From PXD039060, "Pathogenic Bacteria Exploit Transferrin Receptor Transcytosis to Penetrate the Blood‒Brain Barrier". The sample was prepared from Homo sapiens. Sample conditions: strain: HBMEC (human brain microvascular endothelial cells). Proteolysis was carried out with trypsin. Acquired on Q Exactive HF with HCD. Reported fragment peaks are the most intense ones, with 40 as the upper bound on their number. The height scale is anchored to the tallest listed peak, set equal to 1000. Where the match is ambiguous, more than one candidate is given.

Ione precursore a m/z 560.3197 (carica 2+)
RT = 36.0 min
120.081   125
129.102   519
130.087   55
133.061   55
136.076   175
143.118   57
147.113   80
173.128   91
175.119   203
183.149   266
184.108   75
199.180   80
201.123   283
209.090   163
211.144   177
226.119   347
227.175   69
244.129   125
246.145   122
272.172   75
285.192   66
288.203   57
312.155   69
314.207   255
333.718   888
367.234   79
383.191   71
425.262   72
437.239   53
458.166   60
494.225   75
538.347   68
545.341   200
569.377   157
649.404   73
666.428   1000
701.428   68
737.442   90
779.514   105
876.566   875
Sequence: [Gln->pyro-Glu]-QVTAAQLHLR
Reliability: 0.90
Calculated monoisotopic mass: 1118.6196 Da; Error: +4.6 ppm; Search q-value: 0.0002; Protein's organism: Homo sapiens; Precursor neutral mass: 1118.625 Da; Residues the ladder does not order: Q1-T3, A5-Q6
Peaks accounted for:
- y1+, 175.119
- y2+, 288.203
- b3+, 312.155
- b4+, 383.191
- y3+, 425.262
- y4+, 538.347
- y6+, 737.442